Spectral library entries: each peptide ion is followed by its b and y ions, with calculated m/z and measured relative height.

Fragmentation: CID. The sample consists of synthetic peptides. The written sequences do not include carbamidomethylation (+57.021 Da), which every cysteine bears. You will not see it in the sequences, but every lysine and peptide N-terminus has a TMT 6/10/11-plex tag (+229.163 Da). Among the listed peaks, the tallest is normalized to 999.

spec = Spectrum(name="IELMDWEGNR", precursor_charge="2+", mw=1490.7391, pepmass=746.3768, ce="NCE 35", peak_list={
    831.448: (999, "b(5)+"),
    661.305: (969, "y(5)+"),
    1146.570: (200, "b(7)+"),
    472.297: (150, "b(2)+"),
    1149.499: (140, "y(9)+"),
    346.183: (130, "y(3)+"),
    1020.457: (130, "y(8)+"),
    585.381: (90, "b(3)+"),
    343.254: (80, "b(1)+"),
    716.421: (80, "b(4)+"),
    1017.528: (60, "b(6)+"),
    907.373: (50, "y(7)+"),
    1317.635: (50, "b(9)+"),
    776.332: (40, "y(6)+"),
    475.226: (20, "y(4)+"),
    1203.592: (20, "b(8)+")
})

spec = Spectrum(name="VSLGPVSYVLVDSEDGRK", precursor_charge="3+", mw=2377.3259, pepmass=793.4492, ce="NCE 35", peak_list={
    1025.555: (999, "y(17)++"),
    460.754: (709, "y(6)++"),
    925.497: (689, "y(15)++"),
    295.203: (589, "y(3)++"),
    586.376: (360, "b(4)+"),
    896.986: (340, "y(14)++"),
    589.398: (330, "y(3)+"),
    920.500: (310, "y(6)+"),
    1458.841: (280, "b(12)+"),
    376.276: (250, "y(1)+"),
    982.039: (250, "y(16)++"),
    1035.527: (240, "y(7)+"),
    416.271: (220, "b(2)+"),
    329.239: (200, "b(1)+"),
    529.355: (200, "b(3)+"),
    1032.593: (170, "b(8)+"),
    1131.661: (160, "b(9)+"),
    1134.595: (160, "y(8)+"),
    869.529: (150, "b(7)+"),
    1247.679: (150, "y(9)+"),
    782.497: (130, "b(6)+"),
    352.716: (120, "y(4)++"),
    1789.942: (120, "b(15)+"),
    624.343: (100, "y(9)++"),
    704.425: (100, "y(4)+"),
    755.409: (100, "y(11)++"),
    1002.036: (100, "b(17)++"),
    1244.745: (90, "b(10)+"),
    417.238: (60, "y(5)++"),
    1346.748: (60, "y(10)+"),
    518.267: (50, "y(7)++"),
    567.801: (50, "y(8)++"),
    673.878: (50, "y(10)++"),
    798.925: (40, "y(12)++"),
    833.468: (40, "y(5)+"),
    1343.814: (40, "b(11)+"),
    1509.811: (40, "y(11)+"),
    1596.843: (30, "y(12)+"),
    532.377: (20, "y(2)+"),
    683.429: (20, "b(5)+"),
    848.459: (20, "y(13)++"),
    1674.915: (20, "b(14)+"),
    1792.964: (20, "y(14)+"),
    266.692: (10, "y(2)++"),
    1695.911: (10, "y(13)+")
})

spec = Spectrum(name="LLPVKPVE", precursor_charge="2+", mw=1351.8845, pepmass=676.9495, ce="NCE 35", peak_list={
    897.561: (999, "y(6)+"),
    456.338: (679, "b(2)+"),
    343.254: (539, "b(1)+"),
    505.362: (450, "b(5)++"),
    505.826: (370, "y(7)++"),
    603.423: (320, "b(7)++"),
    1010.645: (320, "y(7)+"),
    553.889: (200, "b(6)++"),
    344.182: (140, "y(3)+"),
    701.440: (120, "y(4)+"),
    652.460: (70, "b(4)+"),
    1009.717: (60, "b(5)+"),
    553.391: (40, "b(3)+"),
    800.508: (40, "y(5)+")
})

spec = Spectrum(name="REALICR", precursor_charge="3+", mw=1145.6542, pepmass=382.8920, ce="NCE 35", peak_list={
    448.234: (999, "y(3)+"),
    486.779: (759, "b(6)++"),
    406.763: (639, "b(5)++"),
    335.150: (609, "y(2)+"),
    350.221: (559, "b(4)++"),
    258.161: (350, "b(2)++"),
    561.318: (320, "y(4)+"),
    193.639: (310, "b(1)++"),
    293.679: (270, "b(3)++"),
    175.119: (260, "y(1)+"),
    632.355: (250, "y(5)+"),
    316.681: (160, "y(5)++"),
    224.620: (60, "y(3)++"),
    761.397: (60, "y(6)+"),
    281.163: (50, "y(4)++"),
    699.435: (50, "b(4)+"),
    515.314: (40, "b(2)+"),
    586.351: (30, "b(3)+"),
    812.519: (30, "b(5)+"),
    386.271: (20, "b(1)+")
})

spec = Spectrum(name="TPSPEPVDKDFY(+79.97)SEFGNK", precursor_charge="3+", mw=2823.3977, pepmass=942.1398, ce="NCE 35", peak_list={
    910.483: (999, "y(6)+"),
    886.937: (989, "y(10)++"),
    1247.601: (739, "y(17)++"),
    762.919: (649, "b(10)++"),
    1052.546: (649, "b(8)+"),
    1199.074: (599, "y(16)++"),
    1225.072: (589, "b(17)++"),
    1300.581: (430, "y(8)+"),
    1042.511: (390, "y(13)++"),
    741.398: (330, "b(5)+"),
    1155.558: (320, "y(15)++"),
    331.218: (250, "b(1)+"),
    376.276: (240, "y(1)+"),
    694.409: (240, "y(4)+"),
    993.984: (200, "y(12)++"),
    836.453: (190, "b(11)++"),
    705.406: (170, "b(9)++"),
    515.303: (150, "b(3)+"),
    547.340: (150, "y(3)+"),
    1107.032: (150, "y(14)++"),
    838.451: (140, "b(6)+"),
    1066.005: (120, "b(14)++"),
    1153.513: (100, "y(7)+"),
    823.451: (90, "y(5)+"),
    612.355: (70, "b(4)+"),
    1001.484: (70, "b(13)++"),
    1139.540: (70, "b(15)++"),
    1415.608: (70, "y(9)+"),
    490.319: (60, "y(2)+"),
    957.968: (60, "b(12)++"),
    1168.050: (60, "b(16)++"),
    1409.804: (40, "b(9)+"),
    428.271: (30, "b(2)+"),
    455.745: (30, "y(6)++"),
    944.450: (30, "y(11)++"),
    1524.831: (30, "b(10)+"),
    577.260: (20, "y(7)++"),
    650.794: (20, "y(8)++"),
    708.308: (20, "y(9)++"),
    1772.866: (20, "y(10)+"),
    412.229: (10, "y(5)++"),
    1671.899: (10, "b(11)+")
})

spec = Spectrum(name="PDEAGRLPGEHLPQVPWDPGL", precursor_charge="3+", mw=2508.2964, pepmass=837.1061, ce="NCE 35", peak_list={
    1112.571: (999, "b(18)++"),
    913.492: (959, "b(15)++"),
    751.402: (400, "b(12)++"),
    684.335: (220, "y(6)+"),
    863.957: (170, "b(14)++"),
    1055.058: (90, "b(17)++"),
    286.176: (80, "y(3)+"),
    694.860: (80, "b(11)++"),
    1008.515: (80, "y(9)+"),
    722.865: (70, "y(13)++"),
    401.203: (40, "y(4)+"),
    771.391: (40, "y(14)++"),
    783.404: (40, "y(7)+"),
    799.928: (30, "b(13)++"),
    1034.534: (30, "y(19)++"),
    442.250: (20, "b(2)+"),
    626.330: (20, "b(10)++"),
    642.330: (20, "b(4)+"),
    699.351: (20, "b(5)+"),
    855.452: (20, "b(6)+"),
    968.536: (20, "b(7)+"),
    1501.796: (20, "b(12)+"),
    561.809: (10, "b(9)++"),
    571.292: (10, "b(3)+"),
    905.984: (10, "y(16)++"),
    962.018: (10, "b(16)++"),
    970.013: (10, "y(18)++"),
    1121.599: (10, "y(10)+"),
    1122.610: (10, "b(9)+")
})

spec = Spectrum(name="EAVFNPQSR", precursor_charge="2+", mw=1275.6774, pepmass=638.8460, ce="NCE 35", peak_list={
    790.430: (999, "b(5)+"),
    918.479: (569, "y(8)+"),
    529.318: (519, "b(3)+"),
    748.374: (440, "y(6)+"),
    359.213: (430, "b(1)+"),
    430.250: (410, "b(2)+"),
    676.387: (380, "b(4)+"),
    487.262: (310, "y(4)+"),
    847.442: (250, "y(7)+"),
    601.305: (160, "y(5)+"),
    1015.541: (130, "b(7)+"),
    1102.573: (120, "b(8)+"),
    262.151: (60, "y(2)+"),
    887.482: (20, "b(6)+")
})